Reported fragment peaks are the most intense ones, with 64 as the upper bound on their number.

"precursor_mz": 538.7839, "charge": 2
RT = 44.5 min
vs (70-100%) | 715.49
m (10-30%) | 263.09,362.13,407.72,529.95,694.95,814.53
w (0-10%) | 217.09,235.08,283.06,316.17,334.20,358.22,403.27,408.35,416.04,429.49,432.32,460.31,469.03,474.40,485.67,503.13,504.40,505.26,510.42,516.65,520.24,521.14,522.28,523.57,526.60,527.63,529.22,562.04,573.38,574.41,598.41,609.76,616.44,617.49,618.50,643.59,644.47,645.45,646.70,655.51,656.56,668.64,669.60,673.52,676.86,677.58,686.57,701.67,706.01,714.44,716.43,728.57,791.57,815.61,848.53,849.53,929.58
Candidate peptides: {"FDVPADLATK": 0.99}
Modifications: none; Intensity explained: 53%; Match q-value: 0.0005; Stretches of unproven order: F1-D2, A5-D6, L7-K10
Interpreted peaks: 235.08 [a2]; 263.09 [b2]; 334.20 [a3]; 362.13 [b3]; 407.72 [y8 2+]; 432.32 [y4]; 529.95 [parent-H2O 2+]; 618.50 [y6]; 715.49 [y7]; 716.43 [y7 isotope]; 814.53 [y8]; 815.61 [y8 isotope]

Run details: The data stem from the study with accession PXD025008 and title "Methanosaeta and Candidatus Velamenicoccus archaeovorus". Experimental condition: run type: fraction series; organism: Methanosaeta and Candidatus Velamenicoccus archaeovorus (enrichment culture); material: cells; medium: methanogenic medium with limonene as carbon source; fraction: gel slice 10. The sample was digested using trypsin. The instrument in this experiment was LTQ Orbitrap Velos; ions were fragmented by CID. Low-resolution MS/MS; allow 0.5 m/z on fragment masses.